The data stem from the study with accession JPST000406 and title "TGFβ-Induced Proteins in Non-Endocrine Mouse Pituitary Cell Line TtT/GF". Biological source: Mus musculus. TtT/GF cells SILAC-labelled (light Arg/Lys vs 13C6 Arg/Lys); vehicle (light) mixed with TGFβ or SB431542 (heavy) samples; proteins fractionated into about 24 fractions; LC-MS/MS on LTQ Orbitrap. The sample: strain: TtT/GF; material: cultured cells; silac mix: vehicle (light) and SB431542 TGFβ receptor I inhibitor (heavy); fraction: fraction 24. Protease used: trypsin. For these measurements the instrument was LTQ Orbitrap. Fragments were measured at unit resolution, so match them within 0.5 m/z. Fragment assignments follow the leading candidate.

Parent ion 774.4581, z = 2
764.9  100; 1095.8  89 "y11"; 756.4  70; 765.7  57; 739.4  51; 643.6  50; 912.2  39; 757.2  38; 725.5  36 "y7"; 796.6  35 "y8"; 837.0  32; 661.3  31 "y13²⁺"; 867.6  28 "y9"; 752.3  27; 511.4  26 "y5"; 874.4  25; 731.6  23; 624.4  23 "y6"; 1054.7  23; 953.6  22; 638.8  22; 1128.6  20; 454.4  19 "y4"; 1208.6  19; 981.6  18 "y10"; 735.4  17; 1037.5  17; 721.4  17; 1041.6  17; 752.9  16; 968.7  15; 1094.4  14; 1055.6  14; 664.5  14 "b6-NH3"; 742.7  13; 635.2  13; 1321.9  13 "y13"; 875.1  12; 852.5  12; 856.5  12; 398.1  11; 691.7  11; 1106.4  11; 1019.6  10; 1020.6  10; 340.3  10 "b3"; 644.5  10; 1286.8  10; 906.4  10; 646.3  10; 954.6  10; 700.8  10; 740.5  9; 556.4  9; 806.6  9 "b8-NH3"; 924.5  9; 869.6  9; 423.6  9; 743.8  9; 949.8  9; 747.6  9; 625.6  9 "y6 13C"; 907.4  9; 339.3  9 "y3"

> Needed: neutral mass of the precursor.
1546.902 Da, calculated as (m/z − 1.00728) × 2.

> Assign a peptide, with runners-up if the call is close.
LLLINNAATLGDVSK[+6.0201]
Confidence: 99%